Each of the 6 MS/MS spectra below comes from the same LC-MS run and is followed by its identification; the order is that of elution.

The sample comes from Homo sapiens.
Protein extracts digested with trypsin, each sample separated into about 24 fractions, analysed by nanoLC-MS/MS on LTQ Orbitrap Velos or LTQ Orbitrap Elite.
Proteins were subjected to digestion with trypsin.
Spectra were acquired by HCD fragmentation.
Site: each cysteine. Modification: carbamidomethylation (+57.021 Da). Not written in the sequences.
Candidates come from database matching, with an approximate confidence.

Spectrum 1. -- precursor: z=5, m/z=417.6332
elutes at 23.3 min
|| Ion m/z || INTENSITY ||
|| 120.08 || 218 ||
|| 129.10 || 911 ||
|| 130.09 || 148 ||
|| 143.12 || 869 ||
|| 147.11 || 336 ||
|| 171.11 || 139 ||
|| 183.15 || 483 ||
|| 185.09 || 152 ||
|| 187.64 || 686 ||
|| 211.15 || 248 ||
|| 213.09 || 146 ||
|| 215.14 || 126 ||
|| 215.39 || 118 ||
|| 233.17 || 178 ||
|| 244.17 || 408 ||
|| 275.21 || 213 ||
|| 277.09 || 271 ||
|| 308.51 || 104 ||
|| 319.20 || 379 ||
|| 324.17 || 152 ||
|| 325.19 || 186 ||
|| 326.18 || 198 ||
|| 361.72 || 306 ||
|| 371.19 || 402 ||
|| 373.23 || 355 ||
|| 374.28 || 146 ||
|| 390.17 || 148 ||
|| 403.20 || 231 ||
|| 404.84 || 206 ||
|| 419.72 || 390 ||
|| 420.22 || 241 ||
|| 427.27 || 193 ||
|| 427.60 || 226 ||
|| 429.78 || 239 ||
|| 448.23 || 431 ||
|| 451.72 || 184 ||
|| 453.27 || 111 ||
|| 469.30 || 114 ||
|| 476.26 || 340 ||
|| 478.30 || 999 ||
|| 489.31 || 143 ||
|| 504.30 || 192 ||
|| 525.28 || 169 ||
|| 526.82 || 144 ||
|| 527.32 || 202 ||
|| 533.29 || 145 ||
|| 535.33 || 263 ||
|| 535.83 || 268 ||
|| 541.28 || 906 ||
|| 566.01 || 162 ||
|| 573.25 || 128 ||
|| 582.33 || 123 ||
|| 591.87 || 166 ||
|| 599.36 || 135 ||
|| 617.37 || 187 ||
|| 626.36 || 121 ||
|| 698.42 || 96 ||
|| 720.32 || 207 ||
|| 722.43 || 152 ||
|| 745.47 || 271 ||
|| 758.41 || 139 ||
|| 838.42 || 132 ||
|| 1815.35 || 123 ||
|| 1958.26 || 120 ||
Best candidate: M[+15.9949]EIATKDPLNPIKQDVKK
Confidence: 0.99
Source protein: Inorganic pyrophosphatase (PPA1, Q15181)
Labelled peaks:
y(1)-H2O 129.10
y(1)-NH3 130.09
y(1) 147.11
y(3)^2 187.64
b(2)-CH4SO 213.09
y(2) 275.21
b(2) 277.09
y(8)^3 319.20
internal PLN 325.19
b(3)-CH4SO 326.18
y(6)^2 373.23
y(3) 374.28
b(3) 390.17
b(7)^2 403.20
precursor-CH4SO^5 404.84
y(11)^3 427.27
y(11)^3 isotope 427.60
y(7)^2 429.78
b(8)^2 451.72
y(8)-H2O^2 469.30
y(8)^2 478.30
y(4) 489.31
y(9)-NH3^2 526.82
y(9)^2 535.33
y(9)^2 isotope 535.83
internal PIKQD 582.33
y(10)^2 591.87
y(5)-H2O 599.36
y(5) 617.37
b(6)-CH4SO 626.36
y(6) 745.47

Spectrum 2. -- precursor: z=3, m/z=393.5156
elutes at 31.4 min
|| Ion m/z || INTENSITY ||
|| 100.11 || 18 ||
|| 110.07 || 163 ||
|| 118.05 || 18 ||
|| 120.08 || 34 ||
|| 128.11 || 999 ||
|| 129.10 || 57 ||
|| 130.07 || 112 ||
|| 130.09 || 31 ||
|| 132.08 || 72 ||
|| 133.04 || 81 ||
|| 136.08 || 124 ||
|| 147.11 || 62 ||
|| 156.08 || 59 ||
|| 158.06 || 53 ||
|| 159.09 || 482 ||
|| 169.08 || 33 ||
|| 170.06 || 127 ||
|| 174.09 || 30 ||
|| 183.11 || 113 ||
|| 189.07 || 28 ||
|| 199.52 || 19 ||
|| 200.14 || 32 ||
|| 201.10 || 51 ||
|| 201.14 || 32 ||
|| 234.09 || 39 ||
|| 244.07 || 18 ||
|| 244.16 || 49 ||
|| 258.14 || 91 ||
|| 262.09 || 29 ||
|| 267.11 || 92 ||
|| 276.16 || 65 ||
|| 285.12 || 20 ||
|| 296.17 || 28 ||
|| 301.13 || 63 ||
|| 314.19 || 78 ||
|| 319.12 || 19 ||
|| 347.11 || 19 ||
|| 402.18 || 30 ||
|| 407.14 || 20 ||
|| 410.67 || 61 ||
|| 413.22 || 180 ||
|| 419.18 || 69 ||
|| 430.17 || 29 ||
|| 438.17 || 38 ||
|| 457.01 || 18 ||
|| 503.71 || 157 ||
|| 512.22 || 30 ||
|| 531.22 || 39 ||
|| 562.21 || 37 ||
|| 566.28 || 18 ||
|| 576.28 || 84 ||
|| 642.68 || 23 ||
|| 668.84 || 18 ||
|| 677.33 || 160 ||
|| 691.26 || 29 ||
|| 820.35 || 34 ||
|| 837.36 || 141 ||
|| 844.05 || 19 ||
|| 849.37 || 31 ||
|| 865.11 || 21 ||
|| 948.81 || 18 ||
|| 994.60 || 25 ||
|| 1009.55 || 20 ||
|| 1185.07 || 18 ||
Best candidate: [+42.0106]-LWCTYHEK
Confidence: 0.99
Source protein: Aldo-keto reductase family 1 member B1 (AKR1B1, P15121)
Labelled peaks:
imm. H 110.07
a(1) 128.11
y(1)-H2O 129.10
y(1)-NH3 130.09
imm. C(cam) 133.04
imm. Y 136.08
y(1) 147.11
imm. W 159.09
internal CT-CO 234.09
internal CT-H2O 244.07
y(2)-H2O 258.14
internal CT 262.09
internal HE 267.11
y(2) 276.16
internal YH 301.13
a(2) 314.19
internal TYH 402.18
y(6)-NH3^2 410.67
y(3) 413.22
y(6)^2 419.18
internal YHE 430.17
y(7)-NH3^2 503.71
y(7)^2 512.22
internal TYHE 531.22
y(4) 576.28
y(5) 677.33
y(6) 837.36

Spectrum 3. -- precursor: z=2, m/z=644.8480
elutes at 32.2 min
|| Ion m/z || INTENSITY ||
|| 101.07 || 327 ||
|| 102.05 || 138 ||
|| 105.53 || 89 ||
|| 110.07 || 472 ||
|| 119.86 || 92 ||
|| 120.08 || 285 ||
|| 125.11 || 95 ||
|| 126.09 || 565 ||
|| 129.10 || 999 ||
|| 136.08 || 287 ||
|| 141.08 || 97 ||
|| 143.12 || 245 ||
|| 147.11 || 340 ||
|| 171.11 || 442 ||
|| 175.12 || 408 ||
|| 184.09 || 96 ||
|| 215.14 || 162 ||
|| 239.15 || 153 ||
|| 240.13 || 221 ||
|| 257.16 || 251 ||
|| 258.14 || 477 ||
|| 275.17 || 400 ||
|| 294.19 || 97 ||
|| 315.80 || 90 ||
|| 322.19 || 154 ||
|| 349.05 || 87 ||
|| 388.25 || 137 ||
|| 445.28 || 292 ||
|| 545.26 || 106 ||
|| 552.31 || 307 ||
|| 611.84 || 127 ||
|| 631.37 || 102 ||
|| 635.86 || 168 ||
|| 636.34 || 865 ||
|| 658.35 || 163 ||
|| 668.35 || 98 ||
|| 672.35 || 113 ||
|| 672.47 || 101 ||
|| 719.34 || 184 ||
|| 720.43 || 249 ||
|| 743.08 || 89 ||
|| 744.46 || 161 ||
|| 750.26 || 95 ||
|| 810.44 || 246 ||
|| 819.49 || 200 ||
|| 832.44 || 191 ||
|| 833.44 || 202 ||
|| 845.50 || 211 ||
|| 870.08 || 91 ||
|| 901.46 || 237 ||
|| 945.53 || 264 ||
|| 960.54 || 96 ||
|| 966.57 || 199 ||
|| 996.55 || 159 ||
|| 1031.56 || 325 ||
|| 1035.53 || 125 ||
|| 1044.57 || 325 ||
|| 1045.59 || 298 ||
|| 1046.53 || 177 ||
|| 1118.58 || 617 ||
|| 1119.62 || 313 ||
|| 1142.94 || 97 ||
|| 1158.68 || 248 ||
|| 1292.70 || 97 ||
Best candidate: [+42.0106]-KSADTLWGIQK
Confidence: 0.99
Source protein: L-lactate dehydrogenase A chain (LDHA, P00338)
Labelled peaks:
imm. Q 101.07
y(1)-H2O 129.10
a(1) 143.12
y(1) 147.11
b(1) 171.11
b(2)-H2O 240.13
y(2)-H2O 257.16
b(2) 258.14
y(2) 275.17
y(3) 388.25
y(4) 445.28
b(5) 545.26
y(5) 631.37
precursor-NH3^2 636.34
b(6) 658.35
y(7) 845.50
b(8) 901.46
y(9) 1031.56
y(10) 1118.58

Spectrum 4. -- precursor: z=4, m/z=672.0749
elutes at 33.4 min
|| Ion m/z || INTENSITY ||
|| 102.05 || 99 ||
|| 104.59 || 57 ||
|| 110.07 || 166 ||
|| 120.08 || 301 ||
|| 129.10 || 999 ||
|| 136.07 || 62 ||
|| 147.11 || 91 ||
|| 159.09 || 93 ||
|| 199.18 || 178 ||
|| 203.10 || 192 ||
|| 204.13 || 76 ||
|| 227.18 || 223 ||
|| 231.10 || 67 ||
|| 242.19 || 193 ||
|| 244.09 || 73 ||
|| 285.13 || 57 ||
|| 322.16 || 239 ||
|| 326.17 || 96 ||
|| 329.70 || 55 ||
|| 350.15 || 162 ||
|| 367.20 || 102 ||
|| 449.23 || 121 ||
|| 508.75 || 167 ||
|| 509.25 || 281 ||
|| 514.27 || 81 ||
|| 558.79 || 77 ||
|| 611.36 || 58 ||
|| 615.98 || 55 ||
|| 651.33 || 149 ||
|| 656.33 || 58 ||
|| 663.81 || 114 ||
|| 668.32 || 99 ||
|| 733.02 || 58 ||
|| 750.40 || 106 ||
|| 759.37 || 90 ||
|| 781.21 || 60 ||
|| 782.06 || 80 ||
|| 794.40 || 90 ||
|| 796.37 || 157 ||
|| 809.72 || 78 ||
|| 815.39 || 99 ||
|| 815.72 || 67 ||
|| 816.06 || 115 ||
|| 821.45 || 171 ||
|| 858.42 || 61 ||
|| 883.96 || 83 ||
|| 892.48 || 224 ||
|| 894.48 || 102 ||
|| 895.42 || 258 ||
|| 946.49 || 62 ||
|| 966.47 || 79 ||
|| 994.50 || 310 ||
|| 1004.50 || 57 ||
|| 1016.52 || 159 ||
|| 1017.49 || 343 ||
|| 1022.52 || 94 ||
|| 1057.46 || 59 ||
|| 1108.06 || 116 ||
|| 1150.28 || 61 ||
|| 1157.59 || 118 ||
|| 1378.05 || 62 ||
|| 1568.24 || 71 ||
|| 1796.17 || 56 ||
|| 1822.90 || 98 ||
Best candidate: LKTEGNEQM[+15.9949]KVENFEAAVHFYGK
Confidence: 0.90
Source protein: Small glutamine-rich tetratricopeptide repeat-containing protein alpha (SGTA, O43765)
Labelled peaks:
imm. E 102.05
imm. H 110.07
imm. F 120.08
y(1)-H2O 129.10
imm. Y 136.07
y(1) 147.11
y(2) 204.13
b(2) 242.19
y(5)^2 326.17
y(3) 367.20
y(4) 514.27
y(5) 651.33
y(6) 750.40
b(13)^2 759.37
y(21)^3 815.39
y(7) 821.45
y(8) 892.48
y(9)-NH3 1004.50

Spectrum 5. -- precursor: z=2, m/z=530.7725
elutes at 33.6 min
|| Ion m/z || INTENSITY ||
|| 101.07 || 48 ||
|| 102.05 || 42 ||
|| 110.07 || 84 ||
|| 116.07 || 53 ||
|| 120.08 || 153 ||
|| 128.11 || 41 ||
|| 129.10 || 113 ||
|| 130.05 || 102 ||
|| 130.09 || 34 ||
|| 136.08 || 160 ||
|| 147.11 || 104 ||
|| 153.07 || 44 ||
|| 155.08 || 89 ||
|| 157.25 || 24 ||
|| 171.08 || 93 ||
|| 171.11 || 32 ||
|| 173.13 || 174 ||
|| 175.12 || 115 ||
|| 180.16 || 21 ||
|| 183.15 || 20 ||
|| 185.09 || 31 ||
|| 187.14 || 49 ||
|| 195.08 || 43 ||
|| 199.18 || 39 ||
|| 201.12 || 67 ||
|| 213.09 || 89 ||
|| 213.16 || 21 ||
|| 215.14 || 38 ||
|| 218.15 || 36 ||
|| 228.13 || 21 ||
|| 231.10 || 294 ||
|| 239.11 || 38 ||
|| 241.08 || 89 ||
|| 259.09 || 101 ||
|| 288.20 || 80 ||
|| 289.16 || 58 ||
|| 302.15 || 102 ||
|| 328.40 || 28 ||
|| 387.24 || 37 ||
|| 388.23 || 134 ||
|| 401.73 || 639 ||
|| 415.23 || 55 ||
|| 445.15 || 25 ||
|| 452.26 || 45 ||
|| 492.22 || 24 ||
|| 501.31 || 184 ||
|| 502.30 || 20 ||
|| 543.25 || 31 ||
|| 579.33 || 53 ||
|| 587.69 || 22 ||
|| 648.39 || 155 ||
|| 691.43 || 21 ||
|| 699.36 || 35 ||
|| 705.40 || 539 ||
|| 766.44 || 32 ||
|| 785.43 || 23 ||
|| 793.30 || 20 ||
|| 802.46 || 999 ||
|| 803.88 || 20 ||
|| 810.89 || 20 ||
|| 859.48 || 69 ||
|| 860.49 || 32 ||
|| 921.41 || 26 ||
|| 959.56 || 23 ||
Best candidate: [+42.0106]-DTPGFIVNR
Confidence: 0.99
Source protein: Hydroxyacyl-coenzyme A dehydrogenase, mitochondrial (HADH, Q16836)
Labelled peaks:
imm. F 120.08
a(1) 130.05
internal PG 155.08
y(1) 175.12
internal IV 213.16
a(2) 231.10
b(2)-H2O 241.08
b(2) 259.09
y(2) 289.16
internal PGF 302.15
y(3) 388.23
y(7)^2 401.73
internal PGFI 415.23
y(8)^2 452.26
y(4) 501.31
y(5) 648.39
y(6) 705.40
y(7)-NH3 785.43
y(7) 802.46

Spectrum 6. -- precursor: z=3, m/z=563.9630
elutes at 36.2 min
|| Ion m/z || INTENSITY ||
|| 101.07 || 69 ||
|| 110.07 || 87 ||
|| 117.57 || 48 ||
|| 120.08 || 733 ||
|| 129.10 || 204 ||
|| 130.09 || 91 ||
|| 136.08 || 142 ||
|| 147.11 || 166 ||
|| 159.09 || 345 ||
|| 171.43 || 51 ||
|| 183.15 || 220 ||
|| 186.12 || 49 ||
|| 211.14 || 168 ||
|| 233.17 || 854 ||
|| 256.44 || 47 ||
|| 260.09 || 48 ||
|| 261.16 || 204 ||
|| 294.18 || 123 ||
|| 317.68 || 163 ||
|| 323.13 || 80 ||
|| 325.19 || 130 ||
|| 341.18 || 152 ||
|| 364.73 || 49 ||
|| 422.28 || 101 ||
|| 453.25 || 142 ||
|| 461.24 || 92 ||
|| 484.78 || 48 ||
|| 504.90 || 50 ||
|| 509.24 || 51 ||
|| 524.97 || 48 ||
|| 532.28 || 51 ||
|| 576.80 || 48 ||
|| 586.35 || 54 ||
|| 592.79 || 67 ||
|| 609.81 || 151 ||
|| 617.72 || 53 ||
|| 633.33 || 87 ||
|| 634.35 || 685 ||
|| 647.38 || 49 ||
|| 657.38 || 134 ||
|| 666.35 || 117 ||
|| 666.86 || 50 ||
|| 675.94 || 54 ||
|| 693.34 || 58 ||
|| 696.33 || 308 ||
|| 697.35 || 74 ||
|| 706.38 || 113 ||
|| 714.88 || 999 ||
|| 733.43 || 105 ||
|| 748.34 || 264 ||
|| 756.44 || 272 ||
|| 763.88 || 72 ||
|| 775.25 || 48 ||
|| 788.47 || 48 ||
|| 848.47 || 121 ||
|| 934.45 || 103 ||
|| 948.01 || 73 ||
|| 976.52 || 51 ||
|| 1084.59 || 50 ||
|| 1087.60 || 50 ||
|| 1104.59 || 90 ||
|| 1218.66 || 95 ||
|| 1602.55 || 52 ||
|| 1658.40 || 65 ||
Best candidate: LFPLNQQDVPDKFK picked at isotope +1
Confidence: 0.90
Source protein: Translation initiation factor eIF2B subunit alpha (EIF2B1, Q14232)
Labelled peaks:
imm. Q 101.07
imm. F 120.08
y(1)-H2O 129.10
y(1)-NH3 130.09
y(1) 147.11
internal PL-CO 183.15
internal PL 211.14
a(2) 233.17
b(2) 261.16
y(2) 294.18
y(5)^2 317.68
internal PLN 325.19
internal PDK 341.18
y(3) 422.28
internal PLNQ 453.25
y(10)^2 609.81
y(5) 634.35
y(11)^2 666.35
internal PLNQQD 696.33
y(12)-NH3^2 706.38
y(12)^2 714.88
y(6) 733.43
y(8) 976.52